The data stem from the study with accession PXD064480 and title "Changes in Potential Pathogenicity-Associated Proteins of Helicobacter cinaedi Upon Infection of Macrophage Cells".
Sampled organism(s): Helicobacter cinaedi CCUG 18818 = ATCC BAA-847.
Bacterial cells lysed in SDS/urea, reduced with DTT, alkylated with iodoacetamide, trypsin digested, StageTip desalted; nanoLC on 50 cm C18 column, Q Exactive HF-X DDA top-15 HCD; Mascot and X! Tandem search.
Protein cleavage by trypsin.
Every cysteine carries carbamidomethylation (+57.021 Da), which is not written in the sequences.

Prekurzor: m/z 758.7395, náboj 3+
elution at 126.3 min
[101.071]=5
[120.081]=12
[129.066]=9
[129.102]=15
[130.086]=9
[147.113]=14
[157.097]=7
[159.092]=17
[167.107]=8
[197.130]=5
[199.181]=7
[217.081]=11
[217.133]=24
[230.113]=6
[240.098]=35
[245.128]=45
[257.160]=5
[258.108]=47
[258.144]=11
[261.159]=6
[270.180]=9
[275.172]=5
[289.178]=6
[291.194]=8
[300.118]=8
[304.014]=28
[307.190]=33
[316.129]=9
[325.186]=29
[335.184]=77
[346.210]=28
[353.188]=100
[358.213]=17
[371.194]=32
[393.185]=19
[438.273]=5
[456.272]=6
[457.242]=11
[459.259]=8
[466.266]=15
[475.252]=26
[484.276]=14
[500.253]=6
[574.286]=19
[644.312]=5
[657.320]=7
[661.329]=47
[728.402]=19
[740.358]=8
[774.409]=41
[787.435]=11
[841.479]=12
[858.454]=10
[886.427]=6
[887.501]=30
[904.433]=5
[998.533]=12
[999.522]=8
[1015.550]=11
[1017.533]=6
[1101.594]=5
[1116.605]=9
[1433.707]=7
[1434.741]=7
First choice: EQILPFITDTTQLLWEAQK
Est. probability: 99%
Molecular formula: C105H164N24O32; Calculated monoisotopic mass: 2273.1943 Da; Precursor mass error: +1.0 ppm; Backbone bonds with an ion: 14 of 18; Protein match: Adenylosuccinate synthetase (purA, A0AAI8MQT1); Location: 189-207; Taxon: Helicobacter cinaedi; Observed mass: 2273.197 Da; Residues whose order the peaks leave open: E1-Q2, P5-F6, T8-T10
Assignments: 101.07 = imm Q, 120.08 = imm F, 129.10 = y1-H2O, 130.09 = y1-NH3, 147.11 = y1, 159.09 = imm W, 217.08 = internal TD, 217.13 = internal PF-CO, 230.11 = a2, 240.10 = b2-H2O, 245.13 = internal PF, 257.16 = y2-H2O, 258.11 = b2, 258.14 = y2-NH3, 261.16 = internal FI, 275.17 = y2, 316.13 = internal WE, 346.21 = y3, 353.19 = b3-H2O, 358.21 = internal LPF, 371.19 = b3, 457.24 = y4-H2O, 459.26 = internal PFIT, 466.27 = b4-H2O, 475.25 = y4, 484.28 = b4, 500.25 = internal LWEA, 574.29 = internal PFITD, 644.31 = y5-NH3, 661.33 = y5, 728.40 = b6, 774.41 = y6, 841.48 = b7, 887.50 = y7, 998.53 = y8-NH3, 1015.55 = y8, 1116.61 = y9, 1433.71 = y12